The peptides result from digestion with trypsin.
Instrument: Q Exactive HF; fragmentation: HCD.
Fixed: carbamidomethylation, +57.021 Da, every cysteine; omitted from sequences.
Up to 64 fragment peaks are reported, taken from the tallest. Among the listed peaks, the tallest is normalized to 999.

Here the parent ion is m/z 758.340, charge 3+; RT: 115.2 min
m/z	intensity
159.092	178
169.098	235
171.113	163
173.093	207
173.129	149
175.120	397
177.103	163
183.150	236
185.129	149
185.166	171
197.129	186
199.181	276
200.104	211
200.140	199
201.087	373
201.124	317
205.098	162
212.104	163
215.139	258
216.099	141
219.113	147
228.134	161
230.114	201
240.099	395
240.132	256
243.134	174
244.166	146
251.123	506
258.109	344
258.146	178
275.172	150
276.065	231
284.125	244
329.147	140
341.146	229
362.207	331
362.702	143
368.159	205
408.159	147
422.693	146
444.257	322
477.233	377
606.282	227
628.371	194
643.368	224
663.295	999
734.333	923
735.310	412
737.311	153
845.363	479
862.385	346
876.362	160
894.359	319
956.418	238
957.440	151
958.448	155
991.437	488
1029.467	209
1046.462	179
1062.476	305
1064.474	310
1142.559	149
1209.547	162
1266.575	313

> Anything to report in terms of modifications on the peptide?
Modifications to report: none.

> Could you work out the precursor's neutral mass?
2271.998 Da, which is the difference m/z − 1.00728 multiplied by 3.

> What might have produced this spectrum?
MFEQTGAELGFAEQAGEDSQK (99%)

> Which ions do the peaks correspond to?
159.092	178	?
169.098	235	?
171.113	163	internal-LG
173.093	207	y3-NH3++
173.129	149	?
175.120	397	?
177.103	163	internal-GF-CO
183.150	236	?
185.129	149	?
185.166	171	?
197.129	186	?
199.181	276	?
200.104	211	internal-QA
200.140	199	?
201.087	373	internal-AE
201.124	317	?
205.098	162	internal-GF
212.104	163	?
215.139	258	internal-EL-CO
216.099	141	internal-SQ
219.113	147	internal-FA
228.134	161	?
230.114	201	y4-H2O++
240.099	395	internal-EQ-H2O
240.132	256	?
243.134	174	internal-EL
244.166	146	?
251.123	506	a2
258.109	344	internal-EQ
258.146	178	y2-NH3
275.172	150	y2
276.065	231	?
284.125	244	?
329.147	140	internal-AEQ
341.146	229	?
362.207	331	y3
362.702	143	?
368.159	205	?
408.159	147	b3
422.693	146	y8-H2O++
444.257	322	?
477.233	377	y4
606.282	227	y5
628.371	194	?
643.368	224	?
663.295	999	y6
734.333	923	y7
735.310	412	?
737.311	153	?
845.363	479	y8-NH3
862.385	346	y8
876.362	160	b8-H2O
894.359	319	b8
956.418	238	?
957.440	151	?
958.448	155	?
991.437	488	y9
1029.467	209	?
1046.462	179	b10-H2O
1062.476	305	y10
1064.474	310	b10
1142.559	149	?
1209.547	162	y11
1266.575	313	y12

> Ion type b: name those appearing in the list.
b3, b8 and b10.